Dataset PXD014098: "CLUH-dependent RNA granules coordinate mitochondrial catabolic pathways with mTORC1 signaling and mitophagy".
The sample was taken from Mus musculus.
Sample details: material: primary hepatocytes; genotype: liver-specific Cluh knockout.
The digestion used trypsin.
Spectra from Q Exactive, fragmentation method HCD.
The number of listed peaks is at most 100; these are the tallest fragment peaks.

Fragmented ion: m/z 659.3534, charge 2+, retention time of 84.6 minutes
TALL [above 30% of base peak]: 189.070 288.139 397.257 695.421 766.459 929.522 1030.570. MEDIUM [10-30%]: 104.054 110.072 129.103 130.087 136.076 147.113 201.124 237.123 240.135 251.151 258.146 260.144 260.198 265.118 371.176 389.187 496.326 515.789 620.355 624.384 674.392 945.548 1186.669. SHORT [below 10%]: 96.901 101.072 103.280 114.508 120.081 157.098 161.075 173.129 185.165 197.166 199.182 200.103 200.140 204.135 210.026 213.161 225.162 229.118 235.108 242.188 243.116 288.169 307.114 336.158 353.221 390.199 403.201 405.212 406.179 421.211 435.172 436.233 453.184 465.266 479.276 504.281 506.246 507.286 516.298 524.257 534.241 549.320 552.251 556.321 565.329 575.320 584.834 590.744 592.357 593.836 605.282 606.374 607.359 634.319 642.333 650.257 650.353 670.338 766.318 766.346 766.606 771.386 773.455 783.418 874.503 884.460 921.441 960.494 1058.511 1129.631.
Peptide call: MGVTYAAQVHLK, 99%
PTMs: none | Monoisotopic mass: 1316.6911 Da | Mass error: +0.9 ppm | Protein: Sarcosine dehydrogenase, mitochondrial (Sardh, Q99LB7) | Location: 894-905 | Order taken from the database: none
Annotated peaks:
ion	m/z
y1 +K	147.113
y2 +L	260.198
y3 +H	397.257
y4 +V	496.326
y5 +Q	624.384
y6 +A	695.421
y7 +A	766.459
y8 +Y	929.522
y8^2	465.266
y9 +T	1030.570
y9^2	515.789
y10 +V	1129.631
y10^2	565.329
y11 +G	1186.669
y11^2	593.836
b2 +MG	189.070
b3 +V	288.139
b4 +T	389.187
b5 +Y	552.251
b10	1058.511
y1-H2O	129.103
y1-NH3	130.087
y2-H2O	242.188
y5-NH3	607.359
y10-H2O^2	556.321
y11-H2O^2	584.834
b4-H2O	371.176
b5-H2O	534.241
b6-H2O	605.282
a2	161.075
a3	260.144
a5	524.257
prec-H2O^2	650.353
internal-GV	157.098
internal-VT-CO	173.129
internal-AQ	200.103
internal-VT	201.124
internal-YA	235.108
internal-TY-CO	237.123
internal-GVT-H2O	240.135
internal-HL	251.151
internal-GVT	258.146
internal-TY	265.118
internal-TYA	336.158
internal-GVTY	421.211
internal-AQVH	436.233
Q immonium	101.072
M immonium	104.054
H immonium	110.072
Y immonium	136.076